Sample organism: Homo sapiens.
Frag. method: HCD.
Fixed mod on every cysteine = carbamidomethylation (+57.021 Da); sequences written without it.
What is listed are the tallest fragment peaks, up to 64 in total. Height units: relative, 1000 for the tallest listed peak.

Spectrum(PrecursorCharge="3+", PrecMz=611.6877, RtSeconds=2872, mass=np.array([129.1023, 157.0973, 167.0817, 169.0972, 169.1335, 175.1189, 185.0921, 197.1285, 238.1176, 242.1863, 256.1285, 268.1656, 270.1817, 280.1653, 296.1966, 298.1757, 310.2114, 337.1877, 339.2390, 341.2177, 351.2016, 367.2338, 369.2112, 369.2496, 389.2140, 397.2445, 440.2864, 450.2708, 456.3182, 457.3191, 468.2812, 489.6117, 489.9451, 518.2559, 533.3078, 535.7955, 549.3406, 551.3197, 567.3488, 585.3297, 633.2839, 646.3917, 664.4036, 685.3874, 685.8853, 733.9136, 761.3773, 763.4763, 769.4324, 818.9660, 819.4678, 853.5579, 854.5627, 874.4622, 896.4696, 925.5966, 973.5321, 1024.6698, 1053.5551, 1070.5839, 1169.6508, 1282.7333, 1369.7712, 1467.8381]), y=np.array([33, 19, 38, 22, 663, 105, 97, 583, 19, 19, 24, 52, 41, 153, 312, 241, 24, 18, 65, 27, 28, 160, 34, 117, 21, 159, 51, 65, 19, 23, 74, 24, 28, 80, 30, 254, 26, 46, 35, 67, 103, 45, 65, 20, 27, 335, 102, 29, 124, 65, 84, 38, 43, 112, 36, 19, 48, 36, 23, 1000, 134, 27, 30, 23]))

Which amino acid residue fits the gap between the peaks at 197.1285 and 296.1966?
Taking the difference yields 99.0681, in agreement with valine (V), residue mass 99.0684.

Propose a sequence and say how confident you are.
  PVVAPSIVPVLKDEVDR	high

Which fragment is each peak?
| m/z | ion |
|---|---|
| 175.1189 | y1 |
| 389.2140 | y3 |
| 518.2559 | y4 |
| 633.2839 | y5 |
| 761.3773 | y6 |
| 874.4622 | y7 |
| 973.5321 | y8 |
| 1070.5839 | y9 |
| 535.7955 | y9++ |
| 1169.6508 | y10 |
| 585.3297 | y10++ |
| 1282.7333 | y11 |
| 1369.7712 | y12 |
| 685.3874 | y12++ |
| 733.9136 | y13++ |
| 769.4324 | y14++ |
| 818.9660 | y15++ |
| 197.1285 | b2 |
| 296.1966 | b3 |
| 367.2338 | b4 |
| 551.3197 | b6 |
| 664.4036 | b7 |
| 763.4763 | b8 |
| 1053.5551 | y9-NH3 |
| 533.3078 | b6-H2O |
| 646.3917 | b7-H2O |
| 169.1335 | a2 |
| 339.2390 | a4 |
| 157.0973 | internal-PS-CO |
| 167.0817 | internal-PS-H2O |
| 169.0972 | internal-AP |
| 185.0921 | internal-PS |
| 238.1176 | internal-APS-H2O |
| 242.1863 | internal-LK |
| 256.1285 | internal-APS |
| 268.1656 | internal-VAP |
| 270.1817 | internal-VVA |
| 280.1653 | internal-PSI-H2O |
| 298.1757 | internal-PSI |
| 310.2114 | internal-IVP |
| 369.2112 | internal-APSI |
| 397.2445 | internal-PSIV |
| 685.8853 | y12++ iso1 |
| 819.4678 | y15++ iso1 |

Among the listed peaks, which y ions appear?
y1, y3, y4, y5, y6, y7, y8, y9, y10, y11, y12, y13, y14 and y15.

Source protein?
Cleavage stimulation factor subunit 3 (CSTF3, Q12996), residues 561 to 577.